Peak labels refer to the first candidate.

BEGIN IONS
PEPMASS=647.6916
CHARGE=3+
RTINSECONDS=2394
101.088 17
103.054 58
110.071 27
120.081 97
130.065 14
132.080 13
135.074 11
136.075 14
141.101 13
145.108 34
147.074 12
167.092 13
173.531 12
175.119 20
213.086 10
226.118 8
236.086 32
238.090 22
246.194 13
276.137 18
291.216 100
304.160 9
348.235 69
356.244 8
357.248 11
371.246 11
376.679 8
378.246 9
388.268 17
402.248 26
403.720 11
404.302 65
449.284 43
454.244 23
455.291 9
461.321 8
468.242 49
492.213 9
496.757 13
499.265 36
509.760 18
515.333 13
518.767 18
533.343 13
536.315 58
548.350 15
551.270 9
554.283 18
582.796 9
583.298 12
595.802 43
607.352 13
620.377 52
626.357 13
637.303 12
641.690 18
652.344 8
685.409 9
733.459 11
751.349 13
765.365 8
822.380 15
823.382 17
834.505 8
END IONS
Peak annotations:
ion	m/z
Y immonium	136.075
whole tag	145.108
y1+	291.216
b4++	403.720
y2+	404.302
b5++	468.242
b6-H2O++	509.760
y3-H2O+	515.333
b6++	518.767
y3+	533.343
b7++	554.283
b8-H2O++	595.802
y4+	620.377
precursor-H2O+++	641.690
b9-H2O++	652.344
y5+	733.459
y6+	834.505
Ranked matches:
* [iTRAQ4plex]-Q[Ammonia-loss]K[iTRAQ4plex]DYETATLSEIK[iTRAQ4plex]	fair

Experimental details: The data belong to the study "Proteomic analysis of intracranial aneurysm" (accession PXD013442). The sample comes from Homo sapiens. Experimental condition: material: brain vessel tissue; groups in itraq mix: control and three intracranial aneurysm subgroups (pooled). Enzyme: trypsin. Acquisition details: instrument LTQ Orbitrap, fragmentation HCD.